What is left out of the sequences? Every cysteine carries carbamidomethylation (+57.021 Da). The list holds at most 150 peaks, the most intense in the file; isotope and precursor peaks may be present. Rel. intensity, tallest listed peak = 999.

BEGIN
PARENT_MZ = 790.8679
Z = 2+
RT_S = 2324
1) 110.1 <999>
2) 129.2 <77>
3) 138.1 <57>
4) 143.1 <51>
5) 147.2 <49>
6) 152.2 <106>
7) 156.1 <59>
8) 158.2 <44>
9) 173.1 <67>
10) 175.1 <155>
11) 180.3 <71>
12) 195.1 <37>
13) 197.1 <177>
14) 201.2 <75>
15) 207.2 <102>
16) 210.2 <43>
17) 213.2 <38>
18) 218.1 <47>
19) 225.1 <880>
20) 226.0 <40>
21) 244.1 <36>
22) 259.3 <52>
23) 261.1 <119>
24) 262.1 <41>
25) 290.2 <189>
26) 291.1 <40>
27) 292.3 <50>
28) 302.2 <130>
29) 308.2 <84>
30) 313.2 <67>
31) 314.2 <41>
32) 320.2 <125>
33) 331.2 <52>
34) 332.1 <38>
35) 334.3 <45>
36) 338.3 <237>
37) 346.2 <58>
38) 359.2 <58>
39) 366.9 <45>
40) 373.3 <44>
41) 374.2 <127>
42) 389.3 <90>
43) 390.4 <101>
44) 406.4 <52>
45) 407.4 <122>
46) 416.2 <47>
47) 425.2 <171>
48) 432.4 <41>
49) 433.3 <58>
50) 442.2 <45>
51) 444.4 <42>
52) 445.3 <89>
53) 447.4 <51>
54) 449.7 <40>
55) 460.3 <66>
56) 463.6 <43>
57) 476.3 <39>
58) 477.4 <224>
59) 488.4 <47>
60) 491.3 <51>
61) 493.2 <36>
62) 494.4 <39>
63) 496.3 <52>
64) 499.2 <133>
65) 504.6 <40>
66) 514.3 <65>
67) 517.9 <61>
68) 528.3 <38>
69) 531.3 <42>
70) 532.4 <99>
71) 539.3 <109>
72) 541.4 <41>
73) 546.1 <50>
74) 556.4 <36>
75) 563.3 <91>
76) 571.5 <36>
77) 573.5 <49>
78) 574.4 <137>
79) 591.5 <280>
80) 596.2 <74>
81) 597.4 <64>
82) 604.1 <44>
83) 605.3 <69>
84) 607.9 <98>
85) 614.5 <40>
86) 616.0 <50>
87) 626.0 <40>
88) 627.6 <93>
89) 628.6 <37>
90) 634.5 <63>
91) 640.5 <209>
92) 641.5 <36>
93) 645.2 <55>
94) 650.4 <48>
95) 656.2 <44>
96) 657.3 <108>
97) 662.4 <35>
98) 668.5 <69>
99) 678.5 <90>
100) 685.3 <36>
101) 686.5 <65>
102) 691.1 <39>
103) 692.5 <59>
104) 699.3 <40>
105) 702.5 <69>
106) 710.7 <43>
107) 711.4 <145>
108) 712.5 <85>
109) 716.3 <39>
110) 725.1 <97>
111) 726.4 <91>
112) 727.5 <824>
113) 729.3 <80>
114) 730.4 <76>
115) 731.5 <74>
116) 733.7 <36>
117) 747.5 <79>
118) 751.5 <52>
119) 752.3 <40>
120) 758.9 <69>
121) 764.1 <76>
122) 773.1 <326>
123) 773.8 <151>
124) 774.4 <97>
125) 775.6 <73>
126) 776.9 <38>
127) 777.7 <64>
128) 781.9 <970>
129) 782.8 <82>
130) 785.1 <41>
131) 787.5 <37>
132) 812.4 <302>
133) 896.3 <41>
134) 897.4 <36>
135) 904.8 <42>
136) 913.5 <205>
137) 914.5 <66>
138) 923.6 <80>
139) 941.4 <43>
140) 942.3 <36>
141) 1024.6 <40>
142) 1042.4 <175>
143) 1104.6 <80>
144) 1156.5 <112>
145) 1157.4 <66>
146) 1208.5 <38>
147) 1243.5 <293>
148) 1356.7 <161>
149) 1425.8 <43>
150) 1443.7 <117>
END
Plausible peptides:
1. HSLSNETTAYSNTR	firm
Elemental formula: C64H101N21O26
Theoretical neutral mass: 1579.7227 Da
Intensity explained: 36%
Bonds covered: 12 of 13
Residues the ladder does not order: N12-T13
Peak assignments: 175.1 -> y1, 197.1 -> a2, 207.2 -> b2-H2O, 225.1 -> b2, 320.2 -> b3-H2O, 338.3 -> b3, 390.4 -> y3, 425.2 -> b4, 477.4 -> y4, 539.3 -> b5, 640.5 -> y5, 641.5 -> y5 iso1, 650.4 -> b6-H2O, 668.5 -> b6, 711.4 -> y6, 712.5 -> y6 iso1, 781.9 -> precursor-H2O++, 812.4 -> y7, 913.5 -> y8, 914.5 -> y8 iso1, 941.4 -> b9, 1042.4 -> y9, 1104.6 -> b10, 1156.5 -> y10, 1157.4 -> y10 iso1, 1243.5 -> y11, 1356.7 -> y12, 1443.7 -> y13

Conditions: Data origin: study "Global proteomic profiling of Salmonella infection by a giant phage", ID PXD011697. Experimental condition: organism: Salmonella enterica serovar Typhimurium; material: cells; medium: M9CA medium with glucose. Protease: trypsin. The mass spectrometer was Orbitrap Fusion Lumos. Fragment tolerance: 0.5 m/z.